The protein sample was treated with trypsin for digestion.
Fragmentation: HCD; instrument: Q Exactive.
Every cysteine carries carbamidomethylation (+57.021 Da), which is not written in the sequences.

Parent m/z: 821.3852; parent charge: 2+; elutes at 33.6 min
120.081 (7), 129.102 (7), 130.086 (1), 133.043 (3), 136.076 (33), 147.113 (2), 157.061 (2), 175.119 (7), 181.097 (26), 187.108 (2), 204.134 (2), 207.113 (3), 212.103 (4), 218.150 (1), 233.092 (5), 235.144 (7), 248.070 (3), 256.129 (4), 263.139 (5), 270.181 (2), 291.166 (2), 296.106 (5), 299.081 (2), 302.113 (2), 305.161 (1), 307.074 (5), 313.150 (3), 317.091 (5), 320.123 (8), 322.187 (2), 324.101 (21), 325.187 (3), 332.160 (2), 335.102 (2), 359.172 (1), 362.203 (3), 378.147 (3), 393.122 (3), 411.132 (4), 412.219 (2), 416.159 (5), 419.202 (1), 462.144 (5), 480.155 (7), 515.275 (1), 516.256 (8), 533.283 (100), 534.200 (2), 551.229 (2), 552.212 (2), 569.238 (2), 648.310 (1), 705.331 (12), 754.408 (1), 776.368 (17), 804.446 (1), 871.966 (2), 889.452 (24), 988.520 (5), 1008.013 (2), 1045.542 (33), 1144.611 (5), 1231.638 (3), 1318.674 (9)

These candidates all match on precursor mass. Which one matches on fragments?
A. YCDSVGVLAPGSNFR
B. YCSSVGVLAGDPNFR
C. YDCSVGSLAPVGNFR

Candidate B.

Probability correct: 0.99
Annotation:
- 120.081: imm. F
- 133.043: imm. C(cam)
- 136.076: imm. Y
- 175.119: y1
- 187.108: int SV
- 212.103: int PN
- 248.070: int CS
- 270.181: int GVL
- 296.106: a2
- 305.161: y2-17
- 317.091: int CSS-18
- 322.187: y2
- 324.101: b2
- 335.102: int CSS
- 359.172: int PNF
- 393.122: b3-18
- 411.132: b3
- 419.202: y3-17
- 480.155: b4-18
- 515.275: y4-18
- 516.256: y4-17
- 533.283: y4
- 648.310: y5
- 705.331: y6
- 776.368: y7
- 889.452: y8
- 988.520: y9
- 1045.542: y10
- 1144.611: y11
- 1231.638: y12
- 1318.674: y13